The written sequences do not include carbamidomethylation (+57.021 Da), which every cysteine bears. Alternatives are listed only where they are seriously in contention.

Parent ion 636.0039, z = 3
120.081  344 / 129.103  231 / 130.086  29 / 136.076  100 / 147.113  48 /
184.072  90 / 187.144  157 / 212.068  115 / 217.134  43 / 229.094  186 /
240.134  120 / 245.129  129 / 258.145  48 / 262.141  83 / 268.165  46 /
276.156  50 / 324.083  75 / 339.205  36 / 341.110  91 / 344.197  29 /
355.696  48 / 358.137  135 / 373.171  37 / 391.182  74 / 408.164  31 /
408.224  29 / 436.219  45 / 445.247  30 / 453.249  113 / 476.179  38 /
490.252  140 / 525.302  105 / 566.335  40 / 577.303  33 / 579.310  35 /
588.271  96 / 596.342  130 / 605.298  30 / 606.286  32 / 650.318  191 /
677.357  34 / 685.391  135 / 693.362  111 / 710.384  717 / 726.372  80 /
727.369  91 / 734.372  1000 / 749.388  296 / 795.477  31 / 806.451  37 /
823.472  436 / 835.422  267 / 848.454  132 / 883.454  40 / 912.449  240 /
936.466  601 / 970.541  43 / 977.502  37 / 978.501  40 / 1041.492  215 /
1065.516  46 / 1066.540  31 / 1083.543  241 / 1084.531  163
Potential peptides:
1) KEPGLANIFTTPFVEDK	0.99
Modifications: none
Elemental formula: C88H136N20O27
Precursor error: +0.8 ppm
Explained intensity: 65%
Cleavages seen: 12 of 16
Neutral mass: 1904.990 Da
Residues whose order the peaks leave open: K1-E2, P3-L5, P12-F13
Marked peaks: 120.08 -> imm(F), 129.10 -> y1-H2O, 130.09 -> y1-NH3, 147.11 -> y1, 217.13 -> int(PF-CO), 240.13 -> b2-H2O, 245.13 -> int(PF), 258.15 -> b2, 262.14 -> y2, 268.17 -> int(PGL), 339.21 -> int(PGLA), 344.20 -> int(PFV), 355.70 -> b7++, 373.17 -> y3-H2O, 391.18 -> y3, 445.25 -> int(TPFV), 453.25 -> int(PGLAN), 490.25 -> y4, 525.30 -> b5, 579.31 -> b6-NH3, 588.27 -> int(PFVED), 596.34 -> b6, 693.36 -> b7-NH3, 710.38 -> b7, 734.37 -> y6, 795.48 -> a8, 806.45 -> b8-NH3, 823.47 -> b8, 835.42 -> y7, 936.47 -> y8, 970.54 -> b9, 1065.52 -> y9-H2O, 1083.54 -> y9

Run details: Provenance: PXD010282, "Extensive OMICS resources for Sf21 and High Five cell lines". The study's record names Spodoptera frugiperda and Trichoplusia ni. Conditions of this sample: strain: High Five; material: cells; extract: tryptic peptides, high pH reversed-phase prefractionated; method: MaxQuant Andromeda peak list, HCD FTMS. The proteins were cleaved with trypsin. Charge deconvolution was applied to those fragments whose charge was readable.